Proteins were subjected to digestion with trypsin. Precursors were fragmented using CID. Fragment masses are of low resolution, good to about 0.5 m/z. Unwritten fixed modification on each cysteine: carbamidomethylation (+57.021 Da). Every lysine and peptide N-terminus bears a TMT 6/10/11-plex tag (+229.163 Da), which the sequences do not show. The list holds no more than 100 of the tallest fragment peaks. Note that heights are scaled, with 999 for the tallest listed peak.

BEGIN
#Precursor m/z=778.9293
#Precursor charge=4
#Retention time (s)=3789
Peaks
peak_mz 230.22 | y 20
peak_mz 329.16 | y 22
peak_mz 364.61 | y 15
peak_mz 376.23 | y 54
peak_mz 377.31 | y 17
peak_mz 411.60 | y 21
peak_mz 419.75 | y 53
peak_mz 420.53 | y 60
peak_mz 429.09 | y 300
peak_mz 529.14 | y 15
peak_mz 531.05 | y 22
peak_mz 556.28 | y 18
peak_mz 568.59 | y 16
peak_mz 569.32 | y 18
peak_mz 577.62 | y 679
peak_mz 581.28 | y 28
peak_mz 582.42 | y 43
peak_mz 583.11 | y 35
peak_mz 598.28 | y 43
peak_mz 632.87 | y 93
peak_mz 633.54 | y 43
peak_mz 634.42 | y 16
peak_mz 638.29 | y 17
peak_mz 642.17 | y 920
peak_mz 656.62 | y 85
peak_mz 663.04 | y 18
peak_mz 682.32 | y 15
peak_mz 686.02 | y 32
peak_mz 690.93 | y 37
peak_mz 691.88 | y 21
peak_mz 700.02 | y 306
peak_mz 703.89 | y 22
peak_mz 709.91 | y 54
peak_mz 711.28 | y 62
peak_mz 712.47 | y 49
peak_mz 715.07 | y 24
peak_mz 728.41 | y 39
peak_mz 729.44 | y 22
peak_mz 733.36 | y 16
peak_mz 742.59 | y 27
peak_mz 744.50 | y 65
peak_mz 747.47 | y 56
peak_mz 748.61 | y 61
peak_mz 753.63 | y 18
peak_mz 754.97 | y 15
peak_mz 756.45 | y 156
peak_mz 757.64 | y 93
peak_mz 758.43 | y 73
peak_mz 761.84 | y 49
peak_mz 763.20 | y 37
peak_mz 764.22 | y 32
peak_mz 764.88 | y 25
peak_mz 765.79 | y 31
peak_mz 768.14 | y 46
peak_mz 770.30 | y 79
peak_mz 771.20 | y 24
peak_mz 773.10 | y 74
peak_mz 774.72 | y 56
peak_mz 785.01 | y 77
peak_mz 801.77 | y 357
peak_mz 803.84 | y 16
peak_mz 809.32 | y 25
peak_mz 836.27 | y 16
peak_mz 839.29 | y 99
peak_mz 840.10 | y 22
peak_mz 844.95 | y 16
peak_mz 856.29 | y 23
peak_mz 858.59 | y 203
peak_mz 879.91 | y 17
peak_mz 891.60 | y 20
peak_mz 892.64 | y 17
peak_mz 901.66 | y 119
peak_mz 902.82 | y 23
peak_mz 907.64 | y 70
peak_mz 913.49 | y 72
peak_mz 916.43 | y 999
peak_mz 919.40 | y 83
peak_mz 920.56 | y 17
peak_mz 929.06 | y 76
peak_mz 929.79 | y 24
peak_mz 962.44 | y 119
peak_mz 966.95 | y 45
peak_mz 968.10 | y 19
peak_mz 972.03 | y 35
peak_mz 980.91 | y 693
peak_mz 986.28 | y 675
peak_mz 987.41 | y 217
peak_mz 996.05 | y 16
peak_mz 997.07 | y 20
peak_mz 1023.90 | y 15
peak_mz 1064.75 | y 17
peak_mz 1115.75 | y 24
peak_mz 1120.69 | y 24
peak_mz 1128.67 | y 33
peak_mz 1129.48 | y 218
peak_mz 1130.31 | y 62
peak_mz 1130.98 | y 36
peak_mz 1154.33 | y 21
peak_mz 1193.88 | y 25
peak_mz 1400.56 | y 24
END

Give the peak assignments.
y1 +K 376.23
y4 +PVR 728.41
y5++ +Q 429.09
y8++ +PAE 577.62
y9++ +E 642.17
y12++ +GFD 801.77
y14++ +SL 901.66
y22+++ 839.29
b1 +V 329.16
b3 +LR 598.28
b11++ 656.62
b12++ +S 700.02
b13++ +L 756.45
b14++ +G 785.01
b15++ +F 858.59
b16++ +D 916.43
b17++ +E 980.91
b20++ +PAE 1129.48
y1 M+1 377.31
y4 M+1 729.44

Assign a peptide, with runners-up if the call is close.
  VLRPPGGGSNFSLGFDEPAEQPVRK: 99%

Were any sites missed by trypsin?
1 missed: after R24.

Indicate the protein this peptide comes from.
Jupiter microtubule associated homolog 1 (Jpt1, P97825), residues 20 to 44.

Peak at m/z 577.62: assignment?
For m/z 577.62, the assignment is y8++: the last 8 residues (PAEQPVRK), charge 2+.